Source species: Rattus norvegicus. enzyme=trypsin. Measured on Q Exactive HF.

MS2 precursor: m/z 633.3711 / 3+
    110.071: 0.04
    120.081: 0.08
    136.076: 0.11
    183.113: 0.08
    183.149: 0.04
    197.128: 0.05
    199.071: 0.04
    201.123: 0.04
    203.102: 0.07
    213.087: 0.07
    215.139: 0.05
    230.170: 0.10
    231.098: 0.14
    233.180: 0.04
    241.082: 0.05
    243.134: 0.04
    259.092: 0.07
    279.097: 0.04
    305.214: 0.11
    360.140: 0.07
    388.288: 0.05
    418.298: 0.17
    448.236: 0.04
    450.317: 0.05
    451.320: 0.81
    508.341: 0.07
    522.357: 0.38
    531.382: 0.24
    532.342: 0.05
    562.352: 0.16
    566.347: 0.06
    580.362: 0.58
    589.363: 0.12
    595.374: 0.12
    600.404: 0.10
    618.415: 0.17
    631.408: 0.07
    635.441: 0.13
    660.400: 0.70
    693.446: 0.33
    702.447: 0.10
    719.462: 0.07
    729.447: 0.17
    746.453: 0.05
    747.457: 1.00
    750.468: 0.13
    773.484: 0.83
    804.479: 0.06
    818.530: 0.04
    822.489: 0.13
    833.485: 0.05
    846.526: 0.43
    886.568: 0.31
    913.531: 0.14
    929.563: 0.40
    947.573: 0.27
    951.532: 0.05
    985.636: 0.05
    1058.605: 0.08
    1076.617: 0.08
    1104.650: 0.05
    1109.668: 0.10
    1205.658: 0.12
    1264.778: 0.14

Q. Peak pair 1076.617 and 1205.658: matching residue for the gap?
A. The two peaks differ by 129.041; this matches glutamate (E), residue mass 129.043.

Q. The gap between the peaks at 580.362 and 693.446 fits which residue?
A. Difference 113.084, in line with leucine or isoleucine (L/I) (residue mass 113.084).

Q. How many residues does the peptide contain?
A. A total of 11 residues.

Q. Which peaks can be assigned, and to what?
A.
ion	m/z
y_1+	451.320
y_2+	580.362
y_3+	693.446
y_4+	822.489
y_5+	951.532
b_1+	418.298
b_2+	531.382
b_3+	618.415
b_4+	747.457
b_5+	846.526
b_6+	947.573
b_7+	1076.617
b_8+	1205.658
y_2-H2O+	562.352
y_4-H2O+	804.479
b_3-H2O+	600.404
b_4-H2O+	729.447
b_6-H2O+	929.563
b_7-H2O+	1058.605
a_4+	719.462
a_5+	818.530
internal LS-H2O	183.113
internal LS	201.123
internal TE-CO	203.102
internal TE-H2O	213.087
internal EL-CO	215.139
internal TE	231.098
internal EE-H2O	241.082
internal EL	243.134
internal EE	259.092
internal TEE	360.140
tag ion	305.214

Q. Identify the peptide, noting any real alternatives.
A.
1) [+304.2071]-LLSEVTEELEK[+304.2071] - 99%

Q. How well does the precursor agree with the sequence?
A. The calculated m/z comes out at 633.3708, for an error of +0.5 ppm.

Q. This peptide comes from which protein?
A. Intraflagellar transport protein 57 homolog (Ift57, D4A1V1), residues 345 to 355.

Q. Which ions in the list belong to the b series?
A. b1, b2, b3, b4, b5, b6, b7 and b8.